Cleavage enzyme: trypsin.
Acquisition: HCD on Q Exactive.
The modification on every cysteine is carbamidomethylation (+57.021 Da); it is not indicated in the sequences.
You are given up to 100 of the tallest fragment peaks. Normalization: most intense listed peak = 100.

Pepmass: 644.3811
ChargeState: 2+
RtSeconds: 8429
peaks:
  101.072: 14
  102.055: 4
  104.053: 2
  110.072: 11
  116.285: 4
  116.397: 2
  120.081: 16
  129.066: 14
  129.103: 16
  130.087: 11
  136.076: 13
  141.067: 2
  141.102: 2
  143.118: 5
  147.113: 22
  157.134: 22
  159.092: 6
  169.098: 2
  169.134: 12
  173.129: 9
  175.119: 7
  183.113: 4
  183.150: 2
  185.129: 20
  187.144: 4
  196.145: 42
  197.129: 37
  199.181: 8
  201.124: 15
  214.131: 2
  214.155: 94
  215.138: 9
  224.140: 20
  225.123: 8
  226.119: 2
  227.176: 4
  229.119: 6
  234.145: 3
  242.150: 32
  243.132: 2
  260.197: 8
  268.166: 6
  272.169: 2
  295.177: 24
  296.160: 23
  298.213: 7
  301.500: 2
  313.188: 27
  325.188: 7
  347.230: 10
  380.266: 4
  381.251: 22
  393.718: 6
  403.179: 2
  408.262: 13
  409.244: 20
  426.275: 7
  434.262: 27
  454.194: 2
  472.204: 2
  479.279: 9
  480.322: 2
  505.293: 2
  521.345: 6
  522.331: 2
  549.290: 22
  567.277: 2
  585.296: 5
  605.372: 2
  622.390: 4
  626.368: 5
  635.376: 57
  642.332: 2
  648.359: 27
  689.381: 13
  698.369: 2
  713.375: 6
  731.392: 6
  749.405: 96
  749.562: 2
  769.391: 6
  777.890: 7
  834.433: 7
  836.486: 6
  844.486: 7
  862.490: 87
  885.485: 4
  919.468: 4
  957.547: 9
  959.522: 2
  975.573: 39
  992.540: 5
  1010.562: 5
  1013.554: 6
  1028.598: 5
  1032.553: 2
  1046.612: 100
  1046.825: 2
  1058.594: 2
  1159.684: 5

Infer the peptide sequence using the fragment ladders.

The neutral mass calculated from the precursor m/z 644.3811 and charge 2+ is 1286.748 Da.

The y series goes from the C-terminus, and its starting value is water plus a proton (19.018):
y1 147.113: +128.095 = K
y2 260.197: +113.084 = L/I
y3 347.230: +87.033 = S
y4 434.262: +87.032 = S
y5 549.290: +115.028 = D
y6 648.359: +99.069 = V
y7 749.405: +101.046 = T
y8 862.490: +113.085 = L/I
y9 975.573: +113.083 = L/I
y10 1046.612: +71.039 = A
From the end of the y ladder to the whole peptide (MH+): 241.14 = a gap (could be L/I + Q, in either order)

b ladder from the N-terminus, baseline proton = 1.007:
b2 242.150: +241.143 = a gap (could be L/I + Q, in either order)
b3 313.188: +71.038 = A
b4 426.275: +113.087 = L/I

That gives [241.143]ALLTVDSSLK; these steps do not settle the rest. L = Leu or Ile.

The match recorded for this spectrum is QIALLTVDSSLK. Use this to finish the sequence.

QI accounts for the 241.143 gap (calc. 241.143).
The peptide's calculated mass is 1286.745 Da.

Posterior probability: 99%
Peak annotations:
- a1, 101.072
- y1-H2O, 129.103
- y1-NH3, 130.087
- y1, 147.113
- int IA-CO, 157.134
- int TV-CO, 173.129
- int TV-H2O, 183.113
- int IA, 185.129
- int LT-CO, 187.144
- int LT-H2O, 197.129
- int LL-CO, 199.181
- int TV, 201.124
- a2, 214.155
- int LT, 215.138
- b2-H2O, 224.140
- b2-NH3, 225.123
- int LL, 227.176
- b2, 242.150
- y2, 260.197
- b3-H2O, 295.177
- b3-NH3, 296.160
- int IAL, 298.213
- b3, 313.188
- y3, 347.230
- b4-H2O, 408.262
- b4-NH3, 409.244
- b4, 426.275
- y4, 434.262
- b5-H2O, 521.345
- b5-NH3, 522.331
- y5, 549.290
- b6-H2O, 622.390
- parent-H2O(2+), 635.376
- y6, 648.359
- y7-H2O, 731.392
- y7, 749.405
- b8-H2O, 836.486
- y8-H2O, 844.486
- y8, 862.490
- y9, 975.573
- b10-H2O, 1010.562
- y10-H2O, 1028.598
- y10, 1046.612